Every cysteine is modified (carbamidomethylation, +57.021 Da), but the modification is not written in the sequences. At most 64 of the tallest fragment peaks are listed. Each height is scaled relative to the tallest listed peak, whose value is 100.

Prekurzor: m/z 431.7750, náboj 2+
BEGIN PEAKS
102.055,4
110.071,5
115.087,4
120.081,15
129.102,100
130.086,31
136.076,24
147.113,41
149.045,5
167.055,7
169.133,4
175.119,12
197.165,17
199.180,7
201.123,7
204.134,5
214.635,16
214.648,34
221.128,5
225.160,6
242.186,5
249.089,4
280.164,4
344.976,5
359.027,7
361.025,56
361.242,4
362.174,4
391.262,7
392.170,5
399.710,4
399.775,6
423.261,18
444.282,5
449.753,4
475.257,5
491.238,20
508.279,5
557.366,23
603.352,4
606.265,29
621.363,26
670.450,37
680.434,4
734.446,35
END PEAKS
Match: KLIM[Oxidation]TIK
Confidence in the match: almost certain
Modifications: oxidation on M4 | Formula: C39H75N9O10S | Monoisotopic mass: 861.5358 Da | Error: -0.4 ppm | Protein match: DNA gyrase subunit B (gyrB, B9L737) | Position in protein: 127-133 | Stretches of unproven order: none
Labelled peaks:
129.102,y1-18
147.113,y1
670.450,y6-64
734.446,y6
130.086,y1-17
621.363,y5
557.366,y5-64
423.261,prec-17(2+)
225.160,b2-17
399.775,prec-64(2+)
475.257,internal LIM[Oxidation]T
444.282,y4-64
508.279,y4
242.186,b2
603.352,b5
362.174,internal IM[Oxidation]T
361.242,y3

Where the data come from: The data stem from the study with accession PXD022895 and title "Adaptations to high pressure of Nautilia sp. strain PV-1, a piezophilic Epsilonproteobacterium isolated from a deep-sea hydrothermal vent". Taxonomy: Nautilia sp. PV-1. Experimental condition: strain: PV-1; material: cells; genome: NZ_CP026530. The peptides come from proteins digested with trypsin. Run on Q Exactive HF.